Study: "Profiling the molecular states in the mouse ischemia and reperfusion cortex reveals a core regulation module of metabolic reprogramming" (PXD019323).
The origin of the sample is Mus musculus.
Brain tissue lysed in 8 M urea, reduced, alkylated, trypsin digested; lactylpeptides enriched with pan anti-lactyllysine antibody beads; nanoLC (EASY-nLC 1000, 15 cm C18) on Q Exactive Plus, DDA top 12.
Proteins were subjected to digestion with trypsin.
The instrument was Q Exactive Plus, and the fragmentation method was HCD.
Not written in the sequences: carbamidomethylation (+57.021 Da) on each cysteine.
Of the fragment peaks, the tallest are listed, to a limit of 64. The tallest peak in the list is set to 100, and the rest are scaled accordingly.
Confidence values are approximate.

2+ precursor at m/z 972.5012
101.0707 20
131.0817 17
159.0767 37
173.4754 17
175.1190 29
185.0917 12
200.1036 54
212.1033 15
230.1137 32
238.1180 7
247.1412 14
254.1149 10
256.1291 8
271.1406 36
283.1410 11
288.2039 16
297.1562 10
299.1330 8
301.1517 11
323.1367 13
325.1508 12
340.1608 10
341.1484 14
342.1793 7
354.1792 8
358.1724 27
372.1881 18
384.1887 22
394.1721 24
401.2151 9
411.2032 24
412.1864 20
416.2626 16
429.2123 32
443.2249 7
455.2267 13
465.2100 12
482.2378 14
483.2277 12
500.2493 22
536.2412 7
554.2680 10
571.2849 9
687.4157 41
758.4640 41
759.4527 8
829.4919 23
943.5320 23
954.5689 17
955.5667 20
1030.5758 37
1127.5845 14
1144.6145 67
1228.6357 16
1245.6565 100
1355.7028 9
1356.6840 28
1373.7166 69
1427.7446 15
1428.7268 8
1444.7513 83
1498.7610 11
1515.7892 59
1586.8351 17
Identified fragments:
101.0707,imm Q
131.0817,a2
159.0767,b2
175.1190,y1
200.1036,internal AQ
212.1033,b3-H2O
230.1137,b3
271.1406,internal AAQ
283.1410,internal AQT-H2O
288.2039,y2
301.1517,internal AQT
340.1608,b4-H2O
341.1484,b4-NH3
342.1793,internal AAQA
358.1724,b4
372.1881,internal AAQT
401.2151,a5
411.2032,b5-H2O
412.1864,b5-NH3
416.2626,y3
429.2123,b5
482.2378,b6-H2O
500.2493,b6
571.2849,b7
687.4157,y5
829.4919,y7
943.5320,y8
1030.5758,y9
1127.5845,y10-NH3
1144.6145,y10
1228.6357,y11-NH3
1245.6565,y11
1355.7028,y12-H2O
1356.6840,y12-NH3
1373.7166,y12
1444.7513,y13
1498.7610,y14-NH3
1515.7892,y14
1586.8351,y15
Peptide matches:
1. SAAQAAAQTNSNAAGK(+86.04)QLR | 90%
Precursor mass error: +3.0 ppm | Matched intensity: 77% | From protein: SERPINE1 mRNA-binding protein 1 (Serbp1, Q9CY58) | Location: 53-71 | Neutral mass: 1942.988 Da | Order taken from the database: S1-A2, G15-K16